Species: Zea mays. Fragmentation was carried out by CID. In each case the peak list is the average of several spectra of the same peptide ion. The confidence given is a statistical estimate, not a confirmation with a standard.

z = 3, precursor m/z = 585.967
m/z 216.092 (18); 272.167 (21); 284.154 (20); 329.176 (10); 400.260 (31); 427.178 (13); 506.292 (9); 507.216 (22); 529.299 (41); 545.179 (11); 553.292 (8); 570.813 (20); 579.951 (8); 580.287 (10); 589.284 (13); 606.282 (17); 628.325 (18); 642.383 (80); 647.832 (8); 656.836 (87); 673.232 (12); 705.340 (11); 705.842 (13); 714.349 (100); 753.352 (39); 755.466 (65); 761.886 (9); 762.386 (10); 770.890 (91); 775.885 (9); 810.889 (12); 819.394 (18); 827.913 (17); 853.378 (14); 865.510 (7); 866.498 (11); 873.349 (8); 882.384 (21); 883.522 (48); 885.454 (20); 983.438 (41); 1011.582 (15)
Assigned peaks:
216.092,b2
272.167,y2
329.176,b3
400.260,y3
427.178,b4-NH3
506.292,y8++
529.299,y4
570.813,y9++
579.951,p-H2O+++
580.287,p-NH3+++
628.325,y10++
642.383,y5
647.832,y11-H2O++
656.836,y11++
705.340,y12-H2O++
705.842,y12-NH3++
714.349,y12++
755.466,y6
761.886,y13-H2O++
762.386,y13-H2O++ iso1
770.890,y13++
819.394,y14-NH3++
827.913,y14++
865.510,y7-H2O
866.498,y7-NH3
873.349,b8
883.522,y7
1011.582,y8
Call: TNLDGDEQQLLEKPR
Confidence: 99%
Runners-up: nothing close
Backbone bonds with an ion: 13 of 14
Residues whose order the peaks leave open: P14-R15